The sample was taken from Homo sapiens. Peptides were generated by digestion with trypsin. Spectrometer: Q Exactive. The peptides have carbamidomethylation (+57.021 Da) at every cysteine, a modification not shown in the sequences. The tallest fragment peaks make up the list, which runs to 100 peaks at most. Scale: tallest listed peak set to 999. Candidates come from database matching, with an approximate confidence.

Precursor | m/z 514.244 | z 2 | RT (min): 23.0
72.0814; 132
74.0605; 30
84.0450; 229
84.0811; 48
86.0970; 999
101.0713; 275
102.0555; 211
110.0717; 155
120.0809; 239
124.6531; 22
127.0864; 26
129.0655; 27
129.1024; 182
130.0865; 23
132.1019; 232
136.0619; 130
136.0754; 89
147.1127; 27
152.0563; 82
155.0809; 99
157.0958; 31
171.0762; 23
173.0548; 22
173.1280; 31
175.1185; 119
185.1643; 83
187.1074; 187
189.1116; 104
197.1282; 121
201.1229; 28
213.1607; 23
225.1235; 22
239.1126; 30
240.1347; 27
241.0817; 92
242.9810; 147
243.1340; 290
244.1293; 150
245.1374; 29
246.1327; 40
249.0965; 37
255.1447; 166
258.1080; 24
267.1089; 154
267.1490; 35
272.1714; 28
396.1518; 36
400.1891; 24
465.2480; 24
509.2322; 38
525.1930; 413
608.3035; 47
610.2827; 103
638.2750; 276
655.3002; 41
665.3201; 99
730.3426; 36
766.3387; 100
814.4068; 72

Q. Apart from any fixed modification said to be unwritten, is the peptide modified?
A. Modifications to report: none.

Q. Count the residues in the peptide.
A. Peptide length = 8 residues.

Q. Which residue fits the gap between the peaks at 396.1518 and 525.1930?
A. Gap of 129.0412 observed, consistent with residue mass 129.0426 for glutamate (E).

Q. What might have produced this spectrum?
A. EHEEIQSR (fairly high, 95%)

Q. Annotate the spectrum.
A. imm. E-H2O 84.0450 | imm. L/I 86.0970 | imm. Q 101.0713 | a_1 102.0555 | imm. H 110.0717 | y_1 175.1185 | a_2 239.1126 | b_2-H2O 249.0965 | b_2 267.1089 | b_3 396.1518 | int(HEEI) 509.2322 | b_4 525.1930 | a_5 610.2827 | b_5 638.2750 | b_6 766.3387

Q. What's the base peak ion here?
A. The signal at m/z 86.0970 corresponds to imm. L/I, namely the immonium ion of leucine or isoleucine.